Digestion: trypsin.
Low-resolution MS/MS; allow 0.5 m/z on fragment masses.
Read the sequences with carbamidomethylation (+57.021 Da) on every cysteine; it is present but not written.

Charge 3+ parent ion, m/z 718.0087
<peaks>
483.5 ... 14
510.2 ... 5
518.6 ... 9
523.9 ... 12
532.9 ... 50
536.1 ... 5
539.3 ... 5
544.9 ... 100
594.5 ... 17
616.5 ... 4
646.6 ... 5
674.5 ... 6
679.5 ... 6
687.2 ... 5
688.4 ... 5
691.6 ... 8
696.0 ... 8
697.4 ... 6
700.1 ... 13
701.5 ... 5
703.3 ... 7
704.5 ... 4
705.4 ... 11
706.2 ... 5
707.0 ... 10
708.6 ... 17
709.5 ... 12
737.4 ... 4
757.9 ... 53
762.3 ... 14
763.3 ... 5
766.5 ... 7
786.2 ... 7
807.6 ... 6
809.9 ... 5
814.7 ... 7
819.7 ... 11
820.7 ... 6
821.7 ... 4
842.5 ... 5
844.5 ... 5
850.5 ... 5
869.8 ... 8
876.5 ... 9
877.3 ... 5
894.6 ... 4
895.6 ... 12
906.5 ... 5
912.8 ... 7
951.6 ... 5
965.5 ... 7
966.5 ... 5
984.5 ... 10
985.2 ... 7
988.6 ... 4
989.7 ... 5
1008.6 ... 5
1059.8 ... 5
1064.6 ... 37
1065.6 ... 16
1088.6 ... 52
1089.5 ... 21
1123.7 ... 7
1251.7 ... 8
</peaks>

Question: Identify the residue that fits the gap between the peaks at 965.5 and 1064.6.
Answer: Here the gap is 99.1, a match for valine (V) with its residue mass of 99.1.

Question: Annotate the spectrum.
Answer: b8++ 483.5; b9-H2O++ 523.9; b9++ 532.9; y9++ 544.9; y10++ 594.5; b12++ 696.0; y12++ 708.6; b6 737.4; y6 762.3; y6 isotope 763.3; y7 876.5; y7 isotope 877.3; b8 965.5; b8 isotope 966.5; b17++ 989.7; b9 1064.6; b9 isotope 1065.6; y9 1088.6; y9 isotope 1089.5

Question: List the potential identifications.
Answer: TCHLPQLDVPDNPDDLFR (near certain, 99%)

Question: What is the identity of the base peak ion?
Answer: The peak at m/z 544.9 is assigned to y9++, which represents the last 9 residues (PDNPDDLFR), charge 2+.

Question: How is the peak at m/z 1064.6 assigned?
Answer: Identity of m/z 1064.6: b9 - the first 9 residues (TCHLPQLDV), charge 1+.

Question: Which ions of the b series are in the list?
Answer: b6, b8, b9, b12 and b17.

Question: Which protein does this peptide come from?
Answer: AB hydrolase-1 domain-containing protein (A0A8W8KUF1), residues 65 to 82; the same sequence is also encoded elsewhere (other genes: 2).